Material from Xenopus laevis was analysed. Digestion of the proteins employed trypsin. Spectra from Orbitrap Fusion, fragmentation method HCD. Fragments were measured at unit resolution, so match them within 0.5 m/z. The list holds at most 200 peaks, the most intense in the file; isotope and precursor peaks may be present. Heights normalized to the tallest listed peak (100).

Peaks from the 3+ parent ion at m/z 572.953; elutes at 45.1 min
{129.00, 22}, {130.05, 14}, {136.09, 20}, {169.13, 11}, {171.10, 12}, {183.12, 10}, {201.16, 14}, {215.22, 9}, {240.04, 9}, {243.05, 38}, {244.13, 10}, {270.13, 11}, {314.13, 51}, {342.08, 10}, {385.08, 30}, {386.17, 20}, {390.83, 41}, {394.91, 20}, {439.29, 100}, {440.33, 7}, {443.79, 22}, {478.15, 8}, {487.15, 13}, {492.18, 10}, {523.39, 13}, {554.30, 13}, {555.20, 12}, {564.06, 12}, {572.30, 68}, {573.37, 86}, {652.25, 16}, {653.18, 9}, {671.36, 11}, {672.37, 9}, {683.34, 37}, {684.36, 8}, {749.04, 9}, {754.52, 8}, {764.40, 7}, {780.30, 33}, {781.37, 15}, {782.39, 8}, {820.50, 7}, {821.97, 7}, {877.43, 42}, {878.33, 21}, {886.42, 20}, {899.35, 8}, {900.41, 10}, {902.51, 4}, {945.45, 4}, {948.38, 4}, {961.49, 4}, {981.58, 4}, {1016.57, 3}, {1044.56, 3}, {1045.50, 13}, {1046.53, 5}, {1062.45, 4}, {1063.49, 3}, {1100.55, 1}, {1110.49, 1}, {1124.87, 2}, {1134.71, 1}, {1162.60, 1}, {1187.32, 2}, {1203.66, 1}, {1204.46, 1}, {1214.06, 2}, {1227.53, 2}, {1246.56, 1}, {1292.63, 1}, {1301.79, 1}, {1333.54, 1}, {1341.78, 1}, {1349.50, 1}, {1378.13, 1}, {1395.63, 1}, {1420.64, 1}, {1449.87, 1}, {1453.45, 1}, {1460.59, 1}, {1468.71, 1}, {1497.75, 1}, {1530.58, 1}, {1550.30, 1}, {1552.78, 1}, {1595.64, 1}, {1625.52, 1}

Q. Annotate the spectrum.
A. 386.17 = y4+; 683.34 = y7+ +PAE; 342.08 = y7++; 780.30 = y8+ +P; 390.83 = y8++; 877.43 = y9+ +P; 439.29 = y9++; 948.38 = y10+ +A; 1045.50 = y11+ +P; 523.39 = y11++; 1203.66 = y13+ +SA; 243.05 = b2+ +[+42.0106]-AE; 314.13 = b3+ +A; 385.08 = b4+ +A; 129.00 = y1-H2O+; 201.16 = y2-NH3+; 684.36 = y7+ 13C; 781.37 = y8+ 13C; 878.33 = y9+ 13C; 1046.53 = y11+ 13C; 1204.46 = y13+ 13C

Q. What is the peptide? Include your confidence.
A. [+42.0106]-AEAAESAPAPPPAEPAAK, firm

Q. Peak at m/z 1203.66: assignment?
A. You are looking at y13+ at m/z 1203.66, which corresponds to the last 13 residues (SAPAPPPAEPAAK), charge 1+.

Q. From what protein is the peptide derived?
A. Histone H1A (P06892), residues 2 to 19; the same sequence is also encoded elsewhere (other genes: 8).

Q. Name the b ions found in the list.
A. b2, b3 and b4.